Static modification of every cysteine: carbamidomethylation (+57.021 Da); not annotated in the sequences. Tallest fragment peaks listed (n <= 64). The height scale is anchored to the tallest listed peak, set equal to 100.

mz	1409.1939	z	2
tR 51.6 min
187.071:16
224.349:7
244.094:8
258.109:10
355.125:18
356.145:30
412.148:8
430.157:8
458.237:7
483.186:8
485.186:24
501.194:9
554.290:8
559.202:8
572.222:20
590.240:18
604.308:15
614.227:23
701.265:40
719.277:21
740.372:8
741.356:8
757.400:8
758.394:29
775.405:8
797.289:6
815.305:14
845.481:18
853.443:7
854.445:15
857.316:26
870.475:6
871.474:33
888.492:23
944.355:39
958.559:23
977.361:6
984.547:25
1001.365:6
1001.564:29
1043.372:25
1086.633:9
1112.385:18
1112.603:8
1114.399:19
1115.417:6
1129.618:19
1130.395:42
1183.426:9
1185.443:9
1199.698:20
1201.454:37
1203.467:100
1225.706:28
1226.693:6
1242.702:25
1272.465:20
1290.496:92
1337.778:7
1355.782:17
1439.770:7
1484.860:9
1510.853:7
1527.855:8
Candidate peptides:
  GFINTAK[Carbamyl]LIQLLTASPEEEEGGEGEAA (0.40)
Neutral mass: 2816.373 Da
Annotated peaks: 187.07 = int(EG), 356.15 = int(PEE), 485.19 = int(PEEE), 572.22 = y7-H2O, 590.24 = y7, 604.31 = b6, 614.23 = int(PEEEE), 701.27 = y8-H2O, 719.28 = y8, 757.40 = b7-H2O, 758.39 = b7-NH3, 775.41 = b7, 870.48 = b8-H2O, 871.47 = b8-NH3, 888.49 = b8, 977.36 = y10, 984.55 = b9-NH3, 1001.56 = b9, 1112.60 = b10-NH3, 1129.62 = b10, 1185.44 = y12-H2O, 1203.47 = y12, 1225.71 = b11-NH3, 1242.70 = b11, 1272.47 = y13-H2O, 1290.50 = y13, 1337.78 = b12-H2O, 1355.78 = b12, 1510.85 = b14-NH3, 1527.86 = b14

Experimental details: Sample: Periplaneta americana. Proteome of brain tissue from American cockroaches killed by exposure to a commercial pesticide (Laxman Rekha) was profiled to identify proteins expressed under pesticide stress. A single pooled brain lysate from treated insects was analysed. Conditions of this sample: material: brain tissue; treatment: commercial pesticide (Laxman Rekha). Digest: trypsin. The spectra come from Q Exactive, and fragmentation was by HCD.